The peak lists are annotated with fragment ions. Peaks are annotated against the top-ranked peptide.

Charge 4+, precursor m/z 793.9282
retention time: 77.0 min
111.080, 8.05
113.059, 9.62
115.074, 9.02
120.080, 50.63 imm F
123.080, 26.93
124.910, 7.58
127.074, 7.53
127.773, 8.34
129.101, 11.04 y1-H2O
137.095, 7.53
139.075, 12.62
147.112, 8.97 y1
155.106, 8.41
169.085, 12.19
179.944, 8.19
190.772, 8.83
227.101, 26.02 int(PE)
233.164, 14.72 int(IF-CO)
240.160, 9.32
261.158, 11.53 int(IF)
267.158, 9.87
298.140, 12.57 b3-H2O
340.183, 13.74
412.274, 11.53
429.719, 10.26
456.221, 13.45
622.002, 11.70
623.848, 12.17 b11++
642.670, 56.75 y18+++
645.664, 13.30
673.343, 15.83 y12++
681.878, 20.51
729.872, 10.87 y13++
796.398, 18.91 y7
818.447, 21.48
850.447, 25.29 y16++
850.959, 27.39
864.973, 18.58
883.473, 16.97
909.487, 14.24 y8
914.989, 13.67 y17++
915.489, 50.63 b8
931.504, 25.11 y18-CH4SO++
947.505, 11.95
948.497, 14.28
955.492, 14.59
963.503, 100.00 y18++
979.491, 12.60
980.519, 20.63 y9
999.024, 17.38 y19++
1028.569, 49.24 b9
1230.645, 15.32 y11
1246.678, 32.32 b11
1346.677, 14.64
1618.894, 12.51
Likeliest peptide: IDSNKPIFLFAPELGAIN[+0.9840]LHALSM[+15.9949]SLQSK at M+1 (prob. 90%)
Mods: deamidation on N18 and oxidation on M24; Share of listed intensity explained: 60%; Backbone bonds with an ion: 13 of 28

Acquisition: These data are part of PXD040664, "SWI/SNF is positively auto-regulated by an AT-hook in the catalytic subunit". The specimen is from Saccharomyces cerevisiae. FLAG-purified SWI/SNF with 29N59 nucleosomes and Gal4-VP16, BS3 crosslinked, TCA precipitated, reduced, alkylated, trypsin digested, C18 desalted, strong cation exchange fractionated; LTQ Orbitrap Elite; pLink and Nexus crosslink search. Recorded for this sample: material: purified SWI/SNF complex bound to nucleosomes; treatment: BS3 crosslinking; dose: 115 uM BS3; time: 2 h crosslinking. Enzyme: trypsin. Mass spectrometer: LTQ Orbitrap Elite. Fragmentation method: HCD.